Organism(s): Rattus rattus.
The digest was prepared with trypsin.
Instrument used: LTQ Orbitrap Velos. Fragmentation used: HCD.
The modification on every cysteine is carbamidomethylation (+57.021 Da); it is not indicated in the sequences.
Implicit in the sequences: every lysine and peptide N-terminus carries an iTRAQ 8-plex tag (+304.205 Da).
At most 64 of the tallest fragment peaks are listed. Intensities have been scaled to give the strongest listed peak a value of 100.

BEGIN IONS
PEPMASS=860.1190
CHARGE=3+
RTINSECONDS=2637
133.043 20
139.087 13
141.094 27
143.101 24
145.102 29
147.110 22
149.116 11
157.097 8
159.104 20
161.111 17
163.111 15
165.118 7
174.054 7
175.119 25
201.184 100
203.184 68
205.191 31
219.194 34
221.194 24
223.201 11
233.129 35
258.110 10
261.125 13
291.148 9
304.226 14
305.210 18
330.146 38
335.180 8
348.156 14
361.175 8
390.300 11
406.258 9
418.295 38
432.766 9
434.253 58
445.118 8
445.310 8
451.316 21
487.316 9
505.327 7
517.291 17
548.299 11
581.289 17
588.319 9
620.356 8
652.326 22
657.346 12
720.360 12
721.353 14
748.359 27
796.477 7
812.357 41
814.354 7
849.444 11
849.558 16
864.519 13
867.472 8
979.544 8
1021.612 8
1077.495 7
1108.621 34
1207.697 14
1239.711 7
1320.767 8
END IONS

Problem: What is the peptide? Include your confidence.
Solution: EM[Oxidation]ACPYSVLVSGDIKER
Reliability: 99%

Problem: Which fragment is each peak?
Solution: 175.119 y1, 849.558 y4, 1021.612 y6, 1108.621 y7, 1207.697 y8, 1320.767 y9, 434.253 b1, 581.289 b2, 652.326 b3, 812.357 b4, 517.291 b2-CH4SO, 748.359 b4-CH4SO, 406.258 a1, 330.146 PYS-H2O internal, 348.156 PYS internal, 133.043 imm. C(cam), 305.210 whole tag

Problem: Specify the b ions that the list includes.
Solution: b1, b2, b3 and b4.

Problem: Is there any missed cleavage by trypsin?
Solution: Number missed: 1, directly after K15.

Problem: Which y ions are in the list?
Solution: y1, y4, y6, y7, y8 and y9.

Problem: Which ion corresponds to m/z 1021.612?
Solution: At m/z 1021.612 the ion is y6, which denotes the last 6 residues (GDIKER), charge 1+.